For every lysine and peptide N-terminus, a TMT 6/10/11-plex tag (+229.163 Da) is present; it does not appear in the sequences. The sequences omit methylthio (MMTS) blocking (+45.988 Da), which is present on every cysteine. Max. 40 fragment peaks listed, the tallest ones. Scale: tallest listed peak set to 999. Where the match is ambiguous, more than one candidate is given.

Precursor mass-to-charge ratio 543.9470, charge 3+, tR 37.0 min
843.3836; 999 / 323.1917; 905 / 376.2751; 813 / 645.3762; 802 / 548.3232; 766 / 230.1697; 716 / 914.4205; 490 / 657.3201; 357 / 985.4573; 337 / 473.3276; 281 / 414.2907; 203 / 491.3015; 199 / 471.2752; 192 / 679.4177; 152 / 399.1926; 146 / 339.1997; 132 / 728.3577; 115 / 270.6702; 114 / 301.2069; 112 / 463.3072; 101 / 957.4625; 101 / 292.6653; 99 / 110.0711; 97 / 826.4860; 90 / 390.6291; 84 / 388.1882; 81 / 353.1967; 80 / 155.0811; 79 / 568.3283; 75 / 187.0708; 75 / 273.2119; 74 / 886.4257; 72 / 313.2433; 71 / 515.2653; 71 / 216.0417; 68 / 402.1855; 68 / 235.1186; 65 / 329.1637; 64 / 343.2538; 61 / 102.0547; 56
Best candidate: ALY[Phospho]ADAAPGDK (99%)
PTMs: phosphorylation on Y3
Elemental formula: C64[13C]8H115N14[15N]2O24P
Monoisotopic mass: 1628.8217 Da
Cleavages seen: 10 of 10
From protein: Isoform 2 of Sarcalumenin (Srl, Q7TQ48-1)
Position in protein: 54-64
Protein's organism: Mus musculus
Ions assigned: 376.2751 = y1; 491.3015 = y2; 548.3232 = y3; 645.3762 = y4; 323.1917 = y4++; 301.2069 = b1; 414.2907 = b2; 657.3201 = b3; 728.3577 = b4; 843.3836 = b5; 914.4205 = b6; 985.4573 = b7; 273.2119 = a1; 886.4257 = a6; 957.4625 = a7; 155.0811 = internal-PG; 187.0708 = internal-AD; 216.0417 = imm Y(ph); 230.1697 = tag ion

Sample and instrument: Biological source: Mus musculus. Sample conditions: strain: C57BL/6J; material: quadriceps muscle; extract: TiO2 phosphopeptide enrichment (acetyl-lysine flow-through); sex: female; mixed groups: young, aged, aged + Corylin, pooled reference. The sample was digested using trypsin. The instrument was Orbitrap Fusion Lumos.